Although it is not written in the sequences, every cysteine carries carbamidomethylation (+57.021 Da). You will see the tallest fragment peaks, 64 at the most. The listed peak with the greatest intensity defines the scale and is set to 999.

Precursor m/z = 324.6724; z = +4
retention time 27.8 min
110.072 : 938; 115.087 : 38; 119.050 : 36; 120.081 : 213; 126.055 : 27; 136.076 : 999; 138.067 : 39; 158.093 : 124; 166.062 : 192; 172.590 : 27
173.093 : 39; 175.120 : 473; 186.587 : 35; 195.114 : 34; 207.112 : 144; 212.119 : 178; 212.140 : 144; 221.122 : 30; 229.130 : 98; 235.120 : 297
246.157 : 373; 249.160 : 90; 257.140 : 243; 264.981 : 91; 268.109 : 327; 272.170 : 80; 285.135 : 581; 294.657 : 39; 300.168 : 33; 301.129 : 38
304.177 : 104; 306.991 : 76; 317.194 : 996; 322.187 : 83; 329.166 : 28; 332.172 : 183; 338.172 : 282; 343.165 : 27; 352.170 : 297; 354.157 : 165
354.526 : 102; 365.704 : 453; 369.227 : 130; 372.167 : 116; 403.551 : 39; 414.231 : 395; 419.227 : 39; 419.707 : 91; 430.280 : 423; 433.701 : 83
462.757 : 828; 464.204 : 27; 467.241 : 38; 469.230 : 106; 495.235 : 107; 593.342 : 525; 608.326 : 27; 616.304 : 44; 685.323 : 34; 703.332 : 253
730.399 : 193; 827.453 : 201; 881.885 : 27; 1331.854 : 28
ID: SFHPPHYLAAR
Confidence in the match: near certain, 99%
Lower-ranked matches: -
Formula: C61H86N18O14 | Calculated monoisotopic mass: 1294.6571 Da | Precursor error: +2.6 ppm | Source protein: Constitutive coactivator of PPAR-gamma-like protein 1 (FAM120A, Q9NZB2) | Protein positions: 336-346 | Order not shown by the fragments: none
Annotated peaks:
imm(H): 110.072
imm(F): 120.081
imm(Y): 136.076
y1-NH3: 158.093
y1: 175.120
b3++: 186.587
internal-PP: 195.114
a2: 207.112
y2-NH3: 229.130
internal-HP: 235.120
y2: 246.157
internal-FH-CO: 257.140
internal-FH: 285.135
y3-NH3: 300.168
internal-HY: 301.129
y3: 317.194
internal-HPP: 332.172
b6-H2O++: 343.165
b6++: 352.170
b3-H2O: 354.157
y9+++: 354.526
y6++: 365.704
b3: 372.167
y10+++: 403.551
y7++: 414.231
internal-YLAA: 419.227
y4: 430.280
b7++: 433.701
y8++: 462.757
internal-HPPH: 469.230
internal-PPHY: 495.235
y5: 593.342
b6-H2O: 685.323
b6: 703.332
y6: 730.399
y7: 827.453

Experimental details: The sample is from Homo sapiens. Fragmented by HCD.